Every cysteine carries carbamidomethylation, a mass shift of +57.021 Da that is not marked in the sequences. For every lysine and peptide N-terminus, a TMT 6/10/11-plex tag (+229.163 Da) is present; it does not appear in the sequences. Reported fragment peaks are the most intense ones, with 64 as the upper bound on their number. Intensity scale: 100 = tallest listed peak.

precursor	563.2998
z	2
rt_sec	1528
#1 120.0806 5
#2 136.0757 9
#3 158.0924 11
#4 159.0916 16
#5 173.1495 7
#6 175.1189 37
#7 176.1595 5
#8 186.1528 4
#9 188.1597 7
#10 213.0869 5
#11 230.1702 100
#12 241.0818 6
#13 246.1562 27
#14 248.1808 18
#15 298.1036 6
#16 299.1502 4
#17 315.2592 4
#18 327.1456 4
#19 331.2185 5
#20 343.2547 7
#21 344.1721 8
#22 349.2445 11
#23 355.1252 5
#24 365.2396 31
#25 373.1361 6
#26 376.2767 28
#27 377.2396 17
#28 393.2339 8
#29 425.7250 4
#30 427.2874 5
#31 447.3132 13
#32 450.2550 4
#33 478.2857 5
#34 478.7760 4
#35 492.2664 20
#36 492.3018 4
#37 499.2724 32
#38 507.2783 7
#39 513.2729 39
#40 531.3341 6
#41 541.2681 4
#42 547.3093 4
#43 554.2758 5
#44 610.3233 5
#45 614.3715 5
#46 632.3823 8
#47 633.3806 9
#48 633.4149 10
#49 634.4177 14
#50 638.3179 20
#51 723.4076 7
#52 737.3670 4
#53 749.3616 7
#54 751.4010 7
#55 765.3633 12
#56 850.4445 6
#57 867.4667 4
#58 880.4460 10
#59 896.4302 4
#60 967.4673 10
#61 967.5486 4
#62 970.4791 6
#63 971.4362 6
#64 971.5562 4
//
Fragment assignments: F immonium at 120.0806; y1-NH3 at 158.0924; y1 at 175.1189; whole tag at 230.1702; y2 at 246.1562; a1 at 349.2445; b1 at 377.2396; b2 at 478.2857; a3 at 610.3233; b3 at 638.3179; a4 at 723.4076; y6 at 749.3616; b4 at 751.4010; b5 at 880.4460
Ranked matches:
1. FTCIEAR (secure, 98%)
Formula: C46[13C]4H81N12[15N]O14S | Explained intensity: 37% | Bond coverage: 6 of 6 | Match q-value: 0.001 | Residues whose order the peaks leave open: none

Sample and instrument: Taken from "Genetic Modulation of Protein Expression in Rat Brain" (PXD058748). Sample organism: Rattus norvegicus. Sample details: material: whole brain. The protein sample was treated with trypsin for digestion. Fragmentation: HCD; instrument: Orbitrap Fusion.